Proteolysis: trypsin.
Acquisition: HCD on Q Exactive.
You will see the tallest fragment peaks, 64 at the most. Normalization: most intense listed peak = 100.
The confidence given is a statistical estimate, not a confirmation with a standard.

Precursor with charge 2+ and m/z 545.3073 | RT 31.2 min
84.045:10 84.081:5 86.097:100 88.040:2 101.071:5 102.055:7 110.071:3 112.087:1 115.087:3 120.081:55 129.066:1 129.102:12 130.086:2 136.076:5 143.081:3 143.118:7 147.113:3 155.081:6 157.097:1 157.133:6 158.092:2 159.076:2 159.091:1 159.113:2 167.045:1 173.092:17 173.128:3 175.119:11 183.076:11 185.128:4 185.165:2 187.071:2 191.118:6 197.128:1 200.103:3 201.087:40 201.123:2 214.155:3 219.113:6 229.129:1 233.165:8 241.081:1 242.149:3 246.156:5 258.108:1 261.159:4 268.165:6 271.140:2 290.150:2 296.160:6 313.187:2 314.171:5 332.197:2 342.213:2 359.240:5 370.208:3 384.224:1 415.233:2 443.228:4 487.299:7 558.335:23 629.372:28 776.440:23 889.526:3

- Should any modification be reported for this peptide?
  No, none.

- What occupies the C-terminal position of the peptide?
  Arginine, written R.

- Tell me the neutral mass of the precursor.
  The neutral mass is 1088.600 Da, from (m/z − 1.00728) × 2.

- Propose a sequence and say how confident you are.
  EAIFAAQLAR
Conf.: 99%

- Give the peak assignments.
  * 84.045 = immonium E-H2O
* 86.097 = immonium L/I
* 101.071 = immonium Q
* 102.055 = a1
* 112.087 = immonium R-NH3
* 115.087 = internal-AA-CO
* 120.081 = immonium F
* 143.081 = internal-AA
* 157.133 = internal-AI-CO
* 158.092 = y1-NH3
* 173.092 = a2
* 175.119 = y1
* 183.076 = b2-H2O
* 185.128 = internal-AI
* 191.118 = internal-FA-CO
* 200.103 = internal-AQ
* 201.087 = b2
* 214.155 = internal-QL-CO
* 219.113 = internal-FA
* 229.129 = y2-NH3
* 233.165 = internal-IF-CO
* 242.149 = internal-QL
* 246.156 = y2
* 261.159 = internal-IF
* 271.140 = internal-AAQ
* 290.150 = internal-FAA
* 296.160 = b3-H2O
* 313.187 = internal-AQL
* 314.171 = b3
* 332.197 = internal-AIF
* 342.213 = y3-NH3
* 359.240 = y3
* 384.224 = internal-AAQL
* 443.228 = b4-H2O
* 487.299 = y4
* 558.335 = y5
* 629.372 = y6
* 776.440 = y7
* 889.526 = y8